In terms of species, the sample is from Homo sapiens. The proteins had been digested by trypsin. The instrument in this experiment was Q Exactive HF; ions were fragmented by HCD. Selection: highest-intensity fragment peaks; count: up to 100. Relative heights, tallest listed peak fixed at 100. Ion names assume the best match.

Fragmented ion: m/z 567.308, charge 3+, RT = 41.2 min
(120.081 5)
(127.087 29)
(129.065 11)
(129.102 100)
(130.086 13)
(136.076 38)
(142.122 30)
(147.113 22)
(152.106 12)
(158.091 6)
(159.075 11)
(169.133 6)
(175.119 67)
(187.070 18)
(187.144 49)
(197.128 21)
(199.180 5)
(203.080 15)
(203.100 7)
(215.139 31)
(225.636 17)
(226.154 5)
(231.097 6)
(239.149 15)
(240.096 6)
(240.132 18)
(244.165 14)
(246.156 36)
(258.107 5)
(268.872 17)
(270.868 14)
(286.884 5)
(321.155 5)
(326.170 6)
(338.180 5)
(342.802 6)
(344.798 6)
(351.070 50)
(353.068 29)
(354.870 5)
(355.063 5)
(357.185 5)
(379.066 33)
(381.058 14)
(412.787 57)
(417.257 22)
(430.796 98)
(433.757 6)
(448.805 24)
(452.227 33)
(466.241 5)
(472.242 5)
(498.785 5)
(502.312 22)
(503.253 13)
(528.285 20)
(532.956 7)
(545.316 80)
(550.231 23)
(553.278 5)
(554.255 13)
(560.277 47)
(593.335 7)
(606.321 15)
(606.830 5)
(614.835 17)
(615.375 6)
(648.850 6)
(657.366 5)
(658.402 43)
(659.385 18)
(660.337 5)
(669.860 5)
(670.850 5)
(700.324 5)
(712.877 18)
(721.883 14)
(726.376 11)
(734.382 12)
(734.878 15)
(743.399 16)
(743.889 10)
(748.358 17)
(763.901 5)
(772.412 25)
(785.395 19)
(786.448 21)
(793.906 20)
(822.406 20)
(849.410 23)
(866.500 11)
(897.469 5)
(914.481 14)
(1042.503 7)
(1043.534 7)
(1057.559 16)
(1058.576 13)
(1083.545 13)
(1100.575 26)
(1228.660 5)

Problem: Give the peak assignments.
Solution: 175.119: y1 +R | 246.156: y2 +A | 417.257: y3 +K[+43.0058] | 545.316: y4 +Q | 658.402: y5 +I | 786.448: y6 +Q | 1100.575: y9 +GEQ | 1228.660: y10 +K | 614.835: y10++ | 743.399: y12++ +EQ | 793.906: y13++ +T | 215.139: b2 +LT | 472.242: b4 +EQ | 657.366: b6 +KG | 1042.503: b9 +EQQ | 158.091: y1-NH3 | 528.285: y4-NH3 | 1083.545: y9-NH3 | 606.321: y10-NH3++ | 669.860: y11-H2O++ | 734.382: y12-H2O++ | 734.878: y12-NH3++ | 785.395: y13-NH3++ | 197.128: b2-H2O | 326.170: b3-H2O | 187.144: a2

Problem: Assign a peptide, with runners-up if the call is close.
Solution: LTEQKGEQQIQK[+43.0058]AR, probability 90%